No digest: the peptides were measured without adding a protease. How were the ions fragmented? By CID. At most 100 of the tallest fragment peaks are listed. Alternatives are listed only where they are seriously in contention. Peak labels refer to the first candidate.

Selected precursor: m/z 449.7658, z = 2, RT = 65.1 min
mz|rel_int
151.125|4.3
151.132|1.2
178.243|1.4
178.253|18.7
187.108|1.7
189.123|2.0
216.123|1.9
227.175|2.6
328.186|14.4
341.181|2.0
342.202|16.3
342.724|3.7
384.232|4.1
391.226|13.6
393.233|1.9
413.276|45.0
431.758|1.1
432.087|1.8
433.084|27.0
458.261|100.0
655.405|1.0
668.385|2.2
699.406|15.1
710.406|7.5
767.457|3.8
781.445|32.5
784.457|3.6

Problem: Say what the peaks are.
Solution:
| m/z | ion |
|---|---|
| 189.123 | y2 +AV |
| 458.261 | y5 +PTA |
| 227.175 | b2 +LL |
| 342.202 | b3 +D |
| 710.406 | b7 |
| 781.445 | b8 +A |
| 328.186 | internal-LDV |
| 341.181 | internal-PTAA |

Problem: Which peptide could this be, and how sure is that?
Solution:
  LLDVPTAAV - secure

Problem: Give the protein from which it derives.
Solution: Gamma-interferon-inducible lysosomal thiol reductase (IFI30, P13284), residues 16 to 24.